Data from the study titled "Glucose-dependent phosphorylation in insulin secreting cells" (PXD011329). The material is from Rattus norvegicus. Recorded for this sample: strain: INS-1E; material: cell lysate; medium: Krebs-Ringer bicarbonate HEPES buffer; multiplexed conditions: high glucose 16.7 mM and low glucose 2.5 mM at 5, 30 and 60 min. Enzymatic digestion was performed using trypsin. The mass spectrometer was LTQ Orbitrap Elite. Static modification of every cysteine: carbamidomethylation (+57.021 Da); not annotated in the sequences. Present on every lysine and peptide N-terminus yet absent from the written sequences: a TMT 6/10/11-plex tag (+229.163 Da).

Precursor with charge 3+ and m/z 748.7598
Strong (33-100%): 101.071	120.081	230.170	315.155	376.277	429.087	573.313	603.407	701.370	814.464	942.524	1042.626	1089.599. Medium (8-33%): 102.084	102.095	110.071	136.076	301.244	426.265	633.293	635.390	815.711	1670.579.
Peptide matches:
1. DDIQIQFLPDNINIK - 0.99
Mods: only the fixed ones
Formula: C96[13C]8H168N22[15N]2O30
Backbone bonds with an ion: 8 of 14
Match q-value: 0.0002
Precursor neutral mass: 2243.258 Da
Annotated peaks:
376.277	y(1)
603.407	y(3)
1042.626	y(7)
573.313	b(3)
701.370	b(4)
814.464	b(5)
942.524	b(6)
1089.599	b(7)
101.071	Imm-Q
120.081	Imm-F